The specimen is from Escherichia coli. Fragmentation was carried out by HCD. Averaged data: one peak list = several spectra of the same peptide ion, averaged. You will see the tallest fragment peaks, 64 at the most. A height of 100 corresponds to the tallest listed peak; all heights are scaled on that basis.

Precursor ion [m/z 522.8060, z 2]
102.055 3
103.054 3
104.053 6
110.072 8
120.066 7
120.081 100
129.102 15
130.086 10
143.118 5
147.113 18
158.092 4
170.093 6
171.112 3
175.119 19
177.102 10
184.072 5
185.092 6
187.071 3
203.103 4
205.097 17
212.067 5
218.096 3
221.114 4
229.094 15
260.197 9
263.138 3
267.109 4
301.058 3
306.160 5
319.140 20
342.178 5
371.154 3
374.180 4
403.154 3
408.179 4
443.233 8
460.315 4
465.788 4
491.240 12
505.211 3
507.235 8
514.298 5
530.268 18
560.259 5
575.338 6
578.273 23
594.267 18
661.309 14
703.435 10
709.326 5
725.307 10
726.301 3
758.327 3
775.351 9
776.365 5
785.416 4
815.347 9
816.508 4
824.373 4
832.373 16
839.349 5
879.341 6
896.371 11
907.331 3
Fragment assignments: 147.113 = y1, 129.102 = y1-H2O, 229.094 = b2, 703.435 = y6, 130.086 = y1-NH3, 260.197 = y2, 575.338 = y5, 342.178 = b3, 514.298 = precursor-NH3²⁺, 212.067 = b2-NH3, 460.315 = y4, 785.416 = b7, 465.788 = y8²⁺
Best match: NNIKDTVIK (0.99)
PTMs: none
Monoisotopic mass: 1043.5975 Da
Cleavages seen: 7 of 8
Source protein: D-xylose-binding periplasmic protein (xylF, P37387)
Position in protein: 313-321
Order taken from the database: T6-V7